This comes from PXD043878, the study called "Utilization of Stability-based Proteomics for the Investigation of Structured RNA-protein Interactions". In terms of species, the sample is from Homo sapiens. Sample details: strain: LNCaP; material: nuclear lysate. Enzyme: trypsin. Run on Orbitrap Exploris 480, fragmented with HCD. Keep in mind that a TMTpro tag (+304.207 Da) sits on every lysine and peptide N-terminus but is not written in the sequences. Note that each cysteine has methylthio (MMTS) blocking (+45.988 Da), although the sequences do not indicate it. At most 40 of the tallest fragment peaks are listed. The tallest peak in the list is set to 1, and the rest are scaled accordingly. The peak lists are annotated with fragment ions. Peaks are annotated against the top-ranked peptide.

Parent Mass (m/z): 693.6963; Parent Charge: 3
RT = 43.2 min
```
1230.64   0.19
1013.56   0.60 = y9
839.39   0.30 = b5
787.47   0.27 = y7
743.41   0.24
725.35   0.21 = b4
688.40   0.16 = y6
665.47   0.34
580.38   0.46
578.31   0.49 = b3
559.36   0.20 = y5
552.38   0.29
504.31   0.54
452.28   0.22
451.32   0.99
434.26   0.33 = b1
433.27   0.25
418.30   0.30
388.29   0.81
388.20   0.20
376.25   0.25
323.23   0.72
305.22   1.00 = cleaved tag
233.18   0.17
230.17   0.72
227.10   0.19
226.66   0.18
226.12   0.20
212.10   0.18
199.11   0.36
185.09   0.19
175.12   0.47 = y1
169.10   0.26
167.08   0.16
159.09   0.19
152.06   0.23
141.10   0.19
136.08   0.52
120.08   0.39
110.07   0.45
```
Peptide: ESGM[Oxidation]NLNPEVEGTLIR (prob. 0.90)
PTMs: oxidation on M4
Elemental formula: C81[13C]7H148N22[15N]2O31S
Precursor error: +1.5 ppm
Backbone bonds with an ion: 9 of 15
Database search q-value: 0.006
Residues whose order the peaks leave open: S2-G3, L6-N7, P8-E9, G12-I15